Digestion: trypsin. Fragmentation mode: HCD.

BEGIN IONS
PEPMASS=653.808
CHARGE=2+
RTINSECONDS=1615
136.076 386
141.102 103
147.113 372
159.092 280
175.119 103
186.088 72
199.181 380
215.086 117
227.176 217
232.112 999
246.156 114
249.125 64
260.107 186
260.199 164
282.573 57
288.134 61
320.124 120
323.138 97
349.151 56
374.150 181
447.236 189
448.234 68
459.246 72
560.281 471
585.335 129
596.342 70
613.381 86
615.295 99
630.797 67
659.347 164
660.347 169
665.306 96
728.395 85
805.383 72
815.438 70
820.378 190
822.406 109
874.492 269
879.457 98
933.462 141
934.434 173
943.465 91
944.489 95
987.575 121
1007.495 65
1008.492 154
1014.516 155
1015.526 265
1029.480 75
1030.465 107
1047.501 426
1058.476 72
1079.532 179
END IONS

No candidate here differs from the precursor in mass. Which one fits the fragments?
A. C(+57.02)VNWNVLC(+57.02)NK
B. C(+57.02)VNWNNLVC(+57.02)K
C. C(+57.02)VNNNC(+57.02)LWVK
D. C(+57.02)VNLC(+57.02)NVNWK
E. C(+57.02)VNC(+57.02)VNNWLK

The peptide is C(+57.02)VNLC(+57.02)NVNWK (D).

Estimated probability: 99%
What each peak is:
* 232.11 = a2
* 1047.50 = y8
* 147.11 = y1
* 159.09 = imm. W
* 820.38 = y6
* 447.24 = y3
* 260.11 = b2
* 374.15 = b3
* 660.35 = y5
* 933.46 = y7